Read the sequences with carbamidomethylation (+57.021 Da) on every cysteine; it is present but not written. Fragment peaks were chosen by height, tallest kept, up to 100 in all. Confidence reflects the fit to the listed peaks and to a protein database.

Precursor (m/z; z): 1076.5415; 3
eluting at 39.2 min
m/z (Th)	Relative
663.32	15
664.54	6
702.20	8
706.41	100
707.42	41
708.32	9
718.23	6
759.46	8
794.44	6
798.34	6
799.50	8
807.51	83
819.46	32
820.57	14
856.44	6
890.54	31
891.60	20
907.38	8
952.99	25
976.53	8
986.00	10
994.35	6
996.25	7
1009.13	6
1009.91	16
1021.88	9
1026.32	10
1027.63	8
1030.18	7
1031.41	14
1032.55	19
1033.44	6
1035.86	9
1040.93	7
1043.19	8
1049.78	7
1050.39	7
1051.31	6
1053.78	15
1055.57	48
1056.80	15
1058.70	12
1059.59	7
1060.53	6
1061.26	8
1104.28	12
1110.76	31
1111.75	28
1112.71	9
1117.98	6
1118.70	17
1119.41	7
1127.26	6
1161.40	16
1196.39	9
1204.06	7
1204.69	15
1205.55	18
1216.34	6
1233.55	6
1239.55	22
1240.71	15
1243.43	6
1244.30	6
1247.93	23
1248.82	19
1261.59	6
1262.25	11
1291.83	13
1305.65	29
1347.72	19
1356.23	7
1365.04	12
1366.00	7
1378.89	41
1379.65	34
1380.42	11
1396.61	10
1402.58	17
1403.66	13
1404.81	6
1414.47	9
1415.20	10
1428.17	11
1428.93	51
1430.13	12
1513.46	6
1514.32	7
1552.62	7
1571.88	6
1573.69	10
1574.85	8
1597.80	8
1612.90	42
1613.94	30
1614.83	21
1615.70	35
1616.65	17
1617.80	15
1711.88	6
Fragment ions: 706.41 y6, 819.46 y7, 890.54 y8, 1110.76 y10, 1402.58 y12, 1612.90 y14, 1711.88 y15, 856.44 y15 2+, 1117.98 y20 2+, 1204.06 y22 2+, 1247.93 y23 2+, 1305.65 y24 2+, 1428.17 y26 2+, 1513.46 y28 2+, 1050.39 b11, 1615.70 b16, 1205.55 b23 2+, 1261.59 b24 2+, 1414.47 b27 2+, 986.00 b19-H2O 2+, 1378.89 y25 2+ or b26 2+, 707.42 y6 isotope, 820.57 y7 isotope, 891.60 y8 isotope, 1403.66 y12 isotope, 1613.94 y14 isotope, 1616.65 b16 isotope
Peptide: TTGIVM[+15.9949]DSGDGVT[+27.9949]HTVPIYEGYALPHAILR
Match confidence: 35%
Close rivals: TTGIVM[+15.9949]DS[+27.9949]GDGVTHTVPIYEGYALPHAILR (prob. 20%); TTGIVM[+15.9949]DSGDGVTHT[+27.9949]VPIYEGYALPHAILR (prob. 20%); something else (prob. 25%)
Same sequence; the site is what is uncertain.

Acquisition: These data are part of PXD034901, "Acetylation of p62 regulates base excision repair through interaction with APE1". Taxonomy: Homo sapiens. Recorded for this sample: material: cells; genotype: Flag-p62 K264Q (acetylation-mimic) expression; treatment: pull-down bait Flag-p62-K264Q; extract: Flag-M2 affinity purification. Digested with trypsin. Fragment spectra were generated by CID and measured on LTQ Orbitrap Elite. Low-resolution MS/MS; allow 0.5 m/z on fragment masses.